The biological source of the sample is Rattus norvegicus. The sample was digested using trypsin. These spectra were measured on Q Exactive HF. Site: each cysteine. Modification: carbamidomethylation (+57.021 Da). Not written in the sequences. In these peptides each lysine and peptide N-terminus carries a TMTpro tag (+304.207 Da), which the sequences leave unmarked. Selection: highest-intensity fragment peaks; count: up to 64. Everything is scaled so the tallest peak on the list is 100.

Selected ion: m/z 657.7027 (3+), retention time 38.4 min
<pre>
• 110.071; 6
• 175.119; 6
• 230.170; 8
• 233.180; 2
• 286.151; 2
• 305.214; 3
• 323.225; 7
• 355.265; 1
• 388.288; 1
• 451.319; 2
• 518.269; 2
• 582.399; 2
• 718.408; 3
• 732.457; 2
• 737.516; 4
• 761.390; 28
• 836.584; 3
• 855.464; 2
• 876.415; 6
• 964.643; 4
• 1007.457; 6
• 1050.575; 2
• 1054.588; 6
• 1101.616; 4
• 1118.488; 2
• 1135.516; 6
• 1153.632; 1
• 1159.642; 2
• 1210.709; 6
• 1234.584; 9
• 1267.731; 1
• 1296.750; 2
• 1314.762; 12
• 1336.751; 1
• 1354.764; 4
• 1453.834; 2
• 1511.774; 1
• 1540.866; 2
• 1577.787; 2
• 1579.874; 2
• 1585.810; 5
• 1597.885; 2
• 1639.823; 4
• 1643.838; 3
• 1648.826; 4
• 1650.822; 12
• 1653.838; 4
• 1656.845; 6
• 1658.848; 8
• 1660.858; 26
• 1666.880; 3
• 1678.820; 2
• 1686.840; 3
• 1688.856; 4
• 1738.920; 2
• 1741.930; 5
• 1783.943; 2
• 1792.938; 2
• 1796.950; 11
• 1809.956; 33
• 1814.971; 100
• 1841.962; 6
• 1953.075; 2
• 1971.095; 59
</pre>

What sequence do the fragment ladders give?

Neutral precursor mass: 1970.086 Da, from m/z 657.7027 at charge 3+.

y series, read from the C-terminus, starting from water plus a proton (19.018):
y1 175.119: +156.101 = R
y ion 518.269: +343.150 = a gap that this step does not resolve
y ion 761.390: +243.121 = a gap that fits R + S (order open)
y ion 876.415: +115.025 = D
y ion 1007.457: +131.042 = M
y ion 1135.516: +128.059 = Q
y ion 1234.584: +99.068 = V
MH+ minus the last y ion: 736.51 = K(+304.21) with the terminal +304.21

b series | from N-terminus | start H+ (1.007):
b1 737.516: +736.509 = K(+304.21) with the terminal +304.21
b2 836.584: +99.068 = V
b3 964.643: +128.059 = Q
b5 1210.709: +246.066 = a gap that fits D + M (order open)
b6 1267.731: +57.022 = G
b7 1354.764: +87.033 = S
b8 1453.834: +99.070 = V
b9 1540.866: +87.032 = S
b10 1597.885: +57.019 = G
From: last b ion; to: whole peptide (MH+ - H2O); difference: 355.20 = a gap that this step does not resolve

Given the precursor mass, the b ion at 1597.885 and the y ion at 175.119 break bonds that are 199.10 apart: a gap that fits A + Q (order open)

The steps fix KVQMDGSVSG<199.10>R, where a mass stands for residues that they leave open.

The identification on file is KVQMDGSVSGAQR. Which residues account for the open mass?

199.10 Da is AQ, whose residues add up to 199.096.
The peptide's calculated mass is 1970.086 Da.

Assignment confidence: very high, 99%
Fragment matches: y1 +R 175.12; y5 518.27; y8 +GSV 761.39; y9 +D 876.42; y10 +M 1007.46; y11 +Q 1135.52; y12 +V 1234.58; b1 +K 737.52; b2 +V 836.58; b3 +Q 964.64; b5 +MD 1210.71; b6 +G 1267.73; b7 +S 1354.76; b8 +V 1453.83; b9 +S 1540.87; b10 +G 1597.89; y2-NH3 286.15; y11-NH3 1118.49; b7-H2O 1336.75; b8-H2O^2+ 718.41; b10-H2O 1579.87; precursor 1971.10; tag ion 305.21